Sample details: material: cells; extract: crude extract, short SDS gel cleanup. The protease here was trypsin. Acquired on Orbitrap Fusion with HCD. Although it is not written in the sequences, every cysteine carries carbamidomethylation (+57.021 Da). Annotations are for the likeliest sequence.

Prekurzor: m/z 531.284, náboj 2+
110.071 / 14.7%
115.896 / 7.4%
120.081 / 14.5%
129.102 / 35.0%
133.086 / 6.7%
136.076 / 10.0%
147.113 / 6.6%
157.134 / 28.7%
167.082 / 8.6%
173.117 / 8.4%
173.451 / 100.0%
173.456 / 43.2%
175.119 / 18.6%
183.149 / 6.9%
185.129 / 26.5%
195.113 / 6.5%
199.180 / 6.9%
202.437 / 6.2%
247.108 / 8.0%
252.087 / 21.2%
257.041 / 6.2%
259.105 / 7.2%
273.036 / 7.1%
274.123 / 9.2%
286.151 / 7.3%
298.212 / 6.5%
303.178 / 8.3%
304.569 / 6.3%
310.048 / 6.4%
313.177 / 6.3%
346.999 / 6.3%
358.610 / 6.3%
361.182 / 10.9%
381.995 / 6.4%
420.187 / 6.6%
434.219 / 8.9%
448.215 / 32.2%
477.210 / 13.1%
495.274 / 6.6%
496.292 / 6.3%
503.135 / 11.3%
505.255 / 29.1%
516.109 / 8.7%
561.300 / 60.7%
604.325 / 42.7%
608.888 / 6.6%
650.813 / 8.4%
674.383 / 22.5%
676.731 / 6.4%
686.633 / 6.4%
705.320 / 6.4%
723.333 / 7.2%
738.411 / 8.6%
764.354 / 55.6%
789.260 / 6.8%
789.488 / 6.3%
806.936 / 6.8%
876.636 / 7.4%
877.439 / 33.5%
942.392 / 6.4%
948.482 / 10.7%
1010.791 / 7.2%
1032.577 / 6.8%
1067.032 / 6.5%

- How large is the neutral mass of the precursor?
  Taking the proton mass 1.00728 off the m/z and then multiplying by 2 gives 1060.553 Da.

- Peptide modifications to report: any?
  Negative.

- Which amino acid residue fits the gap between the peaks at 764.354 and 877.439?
  A difference of 113.085 is observed; it matches leucine or isoleucine (L/I), residue mass 113.084.

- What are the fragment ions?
  175.119 y_1
303.178 y_3
434.219 y_4
505.255 y_5
604.325 y_6
764.354 y_7
877.439 y_8
948.482 y_9
185.129 b_2
298.212 b_3
286.151 y_3-NH3
157.134 a_2

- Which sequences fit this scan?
  LALCVAMGAR [very high]

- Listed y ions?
  y1, y3, y4, y5, y6, y7, y8 and y9.

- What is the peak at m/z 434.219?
  The ion at m/z 434.219 is y_4, corresponding to the last 4 residues (MGAR), charge 1+.